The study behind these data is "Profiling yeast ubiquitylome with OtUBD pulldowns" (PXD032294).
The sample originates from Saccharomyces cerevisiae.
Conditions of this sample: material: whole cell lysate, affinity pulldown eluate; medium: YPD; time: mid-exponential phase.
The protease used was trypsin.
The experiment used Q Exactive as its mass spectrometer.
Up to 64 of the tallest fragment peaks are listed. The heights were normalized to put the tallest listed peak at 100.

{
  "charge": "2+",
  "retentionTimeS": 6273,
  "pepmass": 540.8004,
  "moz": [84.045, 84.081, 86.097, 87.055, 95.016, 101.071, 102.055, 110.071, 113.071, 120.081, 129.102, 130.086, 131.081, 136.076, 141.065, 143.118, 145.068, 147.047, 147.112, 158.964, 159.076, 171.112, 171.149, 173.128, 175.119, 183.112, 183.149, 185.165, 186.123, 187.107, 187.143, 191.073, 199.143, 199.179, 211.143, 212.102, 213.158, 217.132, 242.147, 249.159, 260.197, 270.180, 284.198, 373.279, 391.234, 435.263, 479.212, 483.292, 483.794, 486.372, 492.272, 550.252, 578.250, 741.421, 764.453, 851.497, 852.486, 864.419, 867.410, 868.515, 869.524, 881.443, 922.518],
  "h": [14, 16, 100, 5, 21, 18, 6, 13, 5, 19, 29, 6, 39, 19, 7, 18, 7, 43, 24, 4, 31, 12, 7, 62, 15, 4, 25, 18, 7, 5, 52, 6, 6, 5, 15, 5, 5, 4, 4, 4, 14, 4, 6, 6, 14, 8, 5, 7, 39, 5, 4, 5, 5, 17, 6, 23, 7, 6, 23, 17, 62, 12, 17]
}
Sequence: ASASDYLLLK, confident, 99%
Modified residues: none | Chemical formula: C49H81N11O16 | Monoisotopic mass: 1079.5863 Da | Explained intensity: 34% | Backbone bonds with an ion: 6 of 9 | From protein: Nuclear migration protein NUM1 (NUM1, Q00402) | Residues: 577-586 | Residues whose order the peaks leave open: A1-S2, D5-L7
Peaks accounted for: 147.112 -> y1, 260.197 -> y2, 373.279 -> y3, 764.453 -> y6, 851.497 -> y7, 922.518 -> y8, 159.076 -> b2, 129.102 -> y1-H2O, 130.086 -> y1-NH3, 141.065 -> b2-H2O, 212.102 -> b3-H2O, 131.081 -> a2, 479.212 -> int SDYL, 84.081 -> immonium K-NH3, 86.097 -> immonium L/I, 136.076 -> immonium Y